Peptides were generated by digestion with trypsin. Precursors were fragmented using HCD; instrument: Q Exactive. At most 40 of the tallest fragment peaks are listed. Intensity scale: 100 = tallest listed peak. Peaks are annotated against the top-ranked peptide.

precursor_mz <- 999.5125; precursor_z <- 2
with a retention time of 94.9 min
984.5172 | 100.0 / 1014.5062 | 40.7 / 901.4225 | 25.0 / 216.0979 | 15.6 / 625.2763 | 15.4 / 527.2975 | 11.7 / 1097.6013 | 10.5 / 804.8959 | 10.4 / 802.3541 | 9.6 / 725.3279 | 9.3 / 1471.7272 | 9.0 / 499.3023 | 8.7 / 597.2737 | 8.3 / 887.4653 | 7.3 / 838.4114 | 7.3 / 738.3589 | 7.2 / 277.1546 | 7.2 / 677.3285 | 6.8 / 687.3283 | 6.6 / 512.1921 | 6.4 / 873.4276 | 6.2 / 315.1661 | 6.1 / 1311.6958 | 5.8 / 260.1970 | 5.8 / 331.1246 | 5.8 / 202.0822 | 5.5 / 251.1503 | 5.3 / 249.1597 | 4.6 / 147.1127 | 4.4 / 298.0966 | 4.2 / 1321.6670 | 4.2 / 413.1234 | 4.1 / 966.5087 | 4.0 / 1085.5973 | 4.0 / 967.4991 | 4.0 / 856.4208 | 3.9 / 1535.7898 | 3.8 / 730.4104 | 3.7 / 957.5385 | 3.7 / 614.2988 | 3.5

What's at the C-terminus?
K, lysine.

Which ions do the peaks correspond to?
147.1127: y1 +K; 260.1970: y2 +L; 677.3285: y5 +C[+57.0215]EQ; 887.4653: y7 +PL; 984.5172: y8 +P; 1097.6013: y9 +I; 1311.6958: y11 +DV; 1471.7272: y12 +C[+57.0215]; 804.8959: y13(2+) +H; 277.1546: b2 +YL; 527.2975: b4 +LH; 687.3283: b5 +C[+57.0215]; 802.3541: b6 +D; 901.4225: b7 +V; 1014.5062: b8 +I; 966.5087: y8-H2O; 967.4991: y8-NH3; 249.1597: a2; 499.3023: a4; 873.4276: a7; 251.1503: internal LH; 298.0966: internal HC[+57.0215]; 413.1234: internal HC[+57.0215]D; 512.1921: internal HC[+57.0215]DV; 597.2737: internal PPLC[+57.0215]E; 725.3279: internal PPLC[+57.0215]EQ

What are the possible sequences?
YLLHC[+57.0215]DVIPPLC[+57.0215]EQLK
Chance of being right: 99%
Alternative assignments: none

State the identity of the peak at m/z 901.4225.
m/z 901.4225 is b7: the first 7 residues (YLLHCDV), charge 1+.

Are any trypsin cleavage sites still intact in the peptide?
None.

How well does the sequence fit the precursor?
Expected m/z 999.5130; deviation -0.5 ppm.